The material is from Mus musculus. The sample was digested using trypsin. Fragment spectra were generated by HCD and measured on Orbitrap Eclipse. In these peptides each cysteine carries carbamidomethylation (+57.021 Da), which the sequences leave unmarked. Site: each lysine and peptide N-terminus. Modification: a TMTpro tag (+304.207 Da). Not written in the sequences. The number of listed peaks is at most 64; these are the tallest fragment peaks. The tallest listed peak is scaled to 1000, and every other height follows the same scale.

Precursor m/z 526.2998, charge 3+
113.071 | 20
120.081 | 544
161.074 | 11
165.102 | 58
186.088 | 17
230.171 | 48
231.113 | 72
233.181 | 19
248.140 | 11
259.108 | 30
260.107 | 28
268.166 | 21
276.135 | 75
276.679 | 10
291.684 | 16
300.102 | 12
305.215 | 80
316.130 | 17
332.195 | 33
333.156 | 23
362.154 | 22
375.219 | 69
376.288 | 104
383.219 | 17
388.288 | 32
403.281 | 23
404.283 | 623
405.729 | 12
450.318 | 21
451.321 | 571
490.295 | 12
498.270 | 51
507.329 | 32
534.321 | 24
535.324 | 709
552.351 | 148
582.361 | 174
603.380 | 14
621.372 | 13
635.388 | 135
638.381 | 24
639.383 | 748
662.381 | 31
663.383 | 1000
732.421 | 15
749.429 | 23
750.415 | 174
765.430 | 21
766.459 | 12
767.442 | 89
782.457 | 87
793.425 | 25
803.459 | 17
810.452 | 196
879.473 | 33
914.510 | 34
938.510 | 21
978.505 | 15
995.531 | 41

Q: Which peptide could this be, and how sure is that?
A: VMQFQGMK 0.99

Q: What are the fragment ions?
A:
ion	m/z
y(1)	451.321
y(2)	582.361
y(2)^2	291.684
y(3)	639.383
y(4)	767.442
y(5)	914.510
b(1)	404.283
b(2)	535.324
b(3)	663.383
b(4)	810.452
b(5)	938.510
b(6)	995.531
y(3)-H2O	621.372
y(4)-H2O	749.429
y(4)-NH3	750.415
b(4)-NH3	793.425
b(6)-NH3	978.505
a(1)	376.288
a(2)	507.329
a(3)	635.388
a(4)	782.457
internal QG	186.088
internal QF-CO	248.140
internal MQ	260.107
internal QF	276.135
internal FQG	333.156
immonium F	120.081
whole tag	305.215

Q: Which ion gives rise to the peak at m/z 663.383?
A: m/z 663.383 is due to b(3), that is, the first 3 residues (VMQ), charge 1+.